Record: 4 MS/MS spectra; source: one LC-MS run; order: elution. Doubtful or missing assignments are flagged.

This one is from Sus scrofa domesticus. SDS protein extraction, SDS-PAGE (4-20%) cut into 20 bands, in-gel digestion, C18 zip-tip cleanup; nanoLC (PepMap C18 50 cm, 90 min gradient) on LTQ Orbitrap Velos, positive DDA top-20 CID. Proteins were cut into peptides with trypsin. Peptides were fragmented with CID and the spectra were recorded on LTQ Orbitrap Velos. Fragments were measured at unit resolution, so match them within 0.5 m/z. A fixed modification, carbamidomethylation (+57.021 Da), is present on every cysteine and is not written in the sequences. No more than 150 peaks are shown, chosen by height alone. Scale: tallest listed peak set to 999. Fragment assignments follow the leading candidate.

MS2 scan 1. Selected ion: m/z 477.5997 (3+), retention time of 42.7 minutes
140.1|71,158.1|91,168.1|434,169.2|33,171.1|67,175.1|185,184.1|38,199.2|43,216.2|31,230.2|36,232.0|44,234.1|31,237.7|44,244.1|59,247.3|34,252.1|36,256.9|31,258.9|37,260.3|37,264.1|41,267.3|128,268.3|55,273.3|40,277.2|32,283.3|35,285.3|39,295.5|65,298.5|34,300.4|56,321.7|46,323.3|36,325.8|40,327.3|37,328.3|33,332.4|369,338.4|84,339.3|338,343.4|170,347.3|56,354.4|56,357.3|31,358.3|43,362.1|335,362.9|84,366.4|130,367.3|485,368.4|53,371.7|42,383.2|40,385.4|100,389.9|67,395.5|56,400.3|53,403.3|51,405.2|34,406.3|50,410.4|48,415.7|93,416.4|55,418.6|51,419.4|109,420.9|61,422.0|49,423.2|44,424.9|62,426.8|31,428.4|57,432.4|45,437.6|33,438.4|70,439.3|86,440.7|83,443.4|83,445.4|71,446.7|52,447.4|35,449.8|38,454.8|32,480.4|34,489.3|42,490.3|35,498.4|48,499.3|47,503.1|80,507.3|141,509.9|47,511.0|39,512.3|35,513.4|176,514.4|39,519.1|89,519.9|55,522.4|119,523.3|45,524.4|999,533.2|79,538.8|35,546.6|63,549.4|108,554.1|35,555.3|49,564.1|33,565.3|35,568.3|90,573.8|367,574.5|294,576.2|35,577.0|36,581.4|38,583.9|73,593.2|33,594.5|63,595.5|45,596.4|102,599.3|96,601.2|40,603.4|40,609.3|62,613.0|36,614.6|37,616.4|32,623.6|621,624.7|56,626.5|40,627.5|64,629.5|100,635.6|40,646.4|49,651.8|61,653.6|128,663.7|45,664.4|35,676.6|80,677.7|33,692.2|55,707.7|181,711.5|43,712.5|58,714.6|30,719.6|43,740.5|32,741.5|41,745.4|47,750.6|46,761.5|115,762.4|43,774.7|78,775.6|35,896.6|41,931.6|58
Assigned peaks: y1 at 175.1; y4 at 507.3; y5²⁺ at 332.4; y9²⁺ at 524.4; y10²⁺ at 573.8; y11²⁺ at 623.6; b7 at 653.6; b2-H2O at 168.1; a2 or y1-NH3 at 158.1
Leading candidate: QGVVVGLDRNAFR
How sure: high
Not ruled out: none
PTMs: none; Chemical formula: C62H103N21O18; Share of listed intensity explained: 27%; Protein's organism: Sus scrofa

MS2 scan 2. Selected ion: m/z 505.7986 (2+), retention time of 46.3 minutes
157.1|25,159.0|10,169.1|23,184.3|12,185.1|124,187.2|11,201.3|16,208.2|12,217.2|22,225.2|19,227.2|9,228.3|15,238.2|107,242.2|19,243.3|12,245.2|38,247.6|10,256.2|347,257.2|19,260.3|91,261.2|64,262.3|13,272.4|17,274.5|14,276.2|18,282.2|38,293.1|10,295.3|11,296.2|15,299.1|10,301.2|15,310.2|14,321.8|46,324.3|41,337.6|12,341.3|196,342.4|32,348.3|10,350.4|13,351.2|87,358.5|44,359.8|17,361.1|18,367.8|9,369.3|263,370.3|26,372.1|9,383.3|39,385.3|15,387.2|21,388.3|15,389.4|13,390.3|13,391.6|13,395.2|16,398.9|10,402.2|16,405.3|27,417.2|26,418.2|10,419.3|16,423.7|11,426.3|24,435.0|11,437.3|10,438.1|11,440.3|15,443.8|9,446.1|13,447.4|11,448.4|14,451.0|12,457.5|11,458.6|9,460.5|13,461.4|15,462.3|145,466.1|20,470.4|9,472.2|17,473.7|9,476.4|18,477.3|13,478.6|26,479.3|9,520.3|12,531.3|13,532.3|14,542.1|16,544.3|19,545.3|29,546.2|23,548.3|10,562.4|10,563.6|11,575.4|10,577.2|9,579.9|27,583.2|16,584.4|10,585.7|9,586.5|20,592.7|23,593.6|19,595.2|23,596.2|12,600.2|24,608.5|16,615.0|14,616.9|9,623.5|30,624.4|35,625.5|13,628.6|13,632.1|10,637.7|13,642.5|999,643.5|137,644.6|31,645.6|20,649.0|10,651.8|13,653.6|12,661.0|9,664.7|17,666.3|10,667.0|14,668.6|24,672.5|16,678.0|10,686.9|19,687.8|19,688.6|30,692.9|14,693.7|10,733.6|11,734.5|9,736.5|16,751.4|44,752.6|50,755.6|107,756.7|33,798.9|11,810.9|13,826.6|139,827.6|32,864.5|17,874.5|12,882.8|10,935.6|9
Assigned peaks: no ion series assigned
Leading candidate: not identified

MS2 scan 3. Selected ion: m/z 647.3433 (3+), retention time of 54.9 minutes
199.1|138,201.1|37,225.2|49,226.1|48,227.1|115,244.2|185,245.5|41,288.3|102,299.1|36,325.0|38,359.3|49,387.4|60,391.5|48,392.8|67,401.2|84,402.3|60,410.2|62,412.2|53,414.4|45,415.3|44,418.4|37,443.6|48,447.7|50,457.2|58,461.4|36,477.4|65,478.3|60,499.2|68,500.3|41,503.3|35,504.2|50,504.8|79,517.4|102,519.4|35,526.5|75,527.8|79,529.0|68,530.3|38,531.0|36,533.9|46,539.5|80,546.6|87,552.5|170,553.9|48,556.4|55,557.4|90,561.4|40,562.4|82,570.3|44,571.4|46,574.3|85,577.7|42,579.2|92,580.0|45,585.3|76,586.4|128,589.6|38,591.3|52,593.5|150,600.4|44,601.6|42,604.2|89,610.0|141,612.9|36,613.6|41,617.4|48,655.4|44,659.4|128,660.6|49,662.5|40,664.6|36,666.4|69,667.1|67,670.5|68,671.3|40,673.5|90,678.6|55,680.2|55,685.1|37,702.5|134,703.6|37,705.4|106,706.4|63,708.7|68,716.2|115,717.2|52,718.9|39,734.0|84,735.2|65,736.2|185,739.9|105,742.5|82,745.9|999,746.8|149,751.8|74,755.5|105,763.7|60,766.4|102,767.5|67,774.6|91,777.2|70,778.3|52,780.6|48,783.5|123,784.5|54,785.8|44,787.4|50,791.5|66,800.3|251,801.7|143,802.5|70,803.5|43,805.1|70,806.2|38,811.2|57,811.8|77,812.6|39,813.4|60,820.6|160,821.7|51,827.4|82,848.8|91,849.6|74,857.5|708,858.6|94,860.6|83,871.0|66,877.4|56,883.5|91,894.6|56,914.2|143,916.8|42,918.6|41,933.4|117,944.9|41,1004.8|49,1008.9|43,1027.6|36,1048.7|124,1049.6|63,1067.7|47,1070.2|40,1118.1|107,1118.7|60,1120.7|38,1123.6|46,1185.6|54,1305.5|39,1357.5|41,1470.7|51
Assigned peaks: no ion series assigned
Leading candidate: not identified

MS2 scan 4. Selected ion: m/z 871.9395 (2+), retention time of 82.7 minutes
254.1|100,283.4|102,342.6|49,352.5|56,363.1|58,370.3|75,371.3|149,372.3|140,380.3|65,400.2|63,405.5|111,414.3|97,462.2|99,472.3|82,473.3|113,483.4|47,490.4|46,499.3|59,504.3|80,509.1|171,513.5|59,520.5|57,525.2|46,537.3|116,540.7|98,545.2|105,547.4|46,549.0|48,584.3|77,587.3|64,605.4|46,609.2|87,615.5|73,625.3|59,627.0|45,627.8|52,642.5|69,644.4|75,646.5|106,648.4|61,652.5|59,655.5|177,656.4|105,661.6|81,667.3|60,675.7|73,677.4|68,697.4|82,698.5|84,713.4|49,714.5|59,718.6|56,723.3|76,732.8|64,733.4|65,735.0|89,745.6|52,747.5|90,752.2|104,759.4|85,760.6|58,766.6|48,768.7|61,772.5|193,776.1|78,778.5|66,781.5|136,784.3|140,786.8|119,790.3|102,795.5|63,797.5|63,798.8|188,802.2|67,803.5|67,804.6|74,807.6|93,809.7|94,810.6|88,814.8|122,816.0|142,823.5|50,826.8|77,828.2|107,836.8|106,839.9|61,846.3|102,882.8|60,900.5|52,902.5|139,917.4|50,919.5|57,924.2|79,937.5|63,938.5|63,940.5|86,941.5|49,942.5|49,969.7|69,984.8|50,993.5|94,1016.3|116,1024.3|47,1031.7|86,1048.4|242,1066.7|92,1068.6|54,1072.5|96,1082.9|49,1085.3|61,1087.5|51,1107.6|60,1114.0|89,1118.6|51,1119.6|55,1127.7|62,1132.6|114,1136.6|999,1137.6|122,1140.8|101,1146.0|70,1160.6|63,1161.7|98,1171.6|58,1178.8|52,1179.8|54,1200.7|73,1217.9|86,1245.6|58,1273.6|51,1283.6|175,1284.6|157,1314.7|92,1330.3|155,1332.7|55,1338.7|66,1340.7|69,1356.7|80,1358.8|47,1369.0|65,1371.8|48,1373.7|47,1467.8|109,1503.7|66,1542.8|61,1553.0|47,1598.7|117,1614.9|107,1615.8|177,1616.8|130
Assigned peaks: no ion series assigned
Leading candidate: none found